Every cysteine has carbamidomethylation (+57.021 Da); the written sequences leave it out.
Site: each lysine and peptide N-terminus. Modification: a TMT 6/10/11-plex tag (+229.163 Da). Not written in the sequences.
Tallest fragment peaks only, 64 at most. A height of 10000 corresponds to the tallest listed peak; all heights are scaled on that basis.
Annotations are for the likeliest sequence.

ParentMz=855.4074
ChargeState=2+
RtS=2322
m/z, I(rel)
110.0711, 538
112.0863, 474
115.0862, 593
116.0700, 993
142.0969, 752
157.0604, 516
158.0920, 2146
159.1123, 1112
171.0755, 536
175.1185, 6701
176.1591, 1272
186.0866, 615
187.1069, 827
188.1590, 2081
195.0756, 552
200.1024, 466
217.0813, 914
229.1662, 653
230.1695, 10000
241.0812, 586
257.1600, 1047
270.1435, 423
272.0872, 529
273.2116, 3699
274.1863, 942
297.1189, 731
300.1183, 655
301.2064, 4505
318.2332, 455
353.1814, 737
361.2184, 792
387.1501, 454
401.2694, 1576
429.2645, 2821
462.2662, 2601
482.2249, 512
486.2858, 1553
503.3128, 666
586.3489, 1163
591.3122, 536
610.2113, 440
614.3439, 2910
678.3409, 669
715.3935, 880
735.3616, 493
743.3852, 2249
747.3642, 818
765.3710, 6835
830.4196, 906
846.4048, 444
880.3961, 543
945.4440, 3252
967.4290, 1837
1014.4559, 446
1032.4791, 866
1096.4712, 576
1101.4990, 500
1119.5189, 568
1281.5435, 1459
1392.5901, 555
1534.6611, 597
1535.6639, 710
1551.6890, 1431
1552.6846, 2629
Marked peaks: 175.12 y1+ +R; 274.19 y2+ +V; 361.22 y3+ +S; 462.27 y4+ +T; 591.31 y5+ +E; 678.34 y6+ +S; 765.37 y7+ +S; 880.40 y8+ +D; 967.43 y9+ +S; 1096.47 y10+ +E; 1281.54 y12+ +GQ; 301.21 b1+ +A; 429.26 b2+ +Q; 486.29 b3+ +G; 614.34 b4+ +Q; 743.39 b5+ +E; 830.42 b6+ +S; 945.44 b7+ +D; 1032.48 b8+ +S; 158.09 y1-NH3+; 257.16 y2-NH3+; 747.36 y7-H2O+; 1392.59 y13-NH3+; 1101.50 b9-H2O+; 273.21 a1+; 401.27 a2+; 586.35 a4+; 715.39 a5+; 846.40 precursor-H2O++; 159.11 int. SV-CO; 186.09 int. QG; 187.11 int. SV; 217.08 int. ES; 112.09 immonium R-NH3; 230.17 cleaved tag
Best candidate: AQGQESDSSETSVR [0.99]
Mods: only the fixed ones | Elemental formula: C64[13C]4H113N20[15N]O30 | Calculated mass: 1708.8067 Da | Error: -3.8 ppm | Observed mass: 1708.800 Da

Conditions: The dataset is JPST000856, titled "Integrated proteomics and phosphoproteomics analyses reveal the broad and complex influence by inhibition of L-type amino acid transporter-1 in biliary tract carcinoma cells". The sample analysed here came from Homo sapiens. Sample conditions: strain: KKU-213; material: biliary tract cancer cells; extract: whole proteome. The proteins had been digested by trypsin. Data acquired on Q Exactive.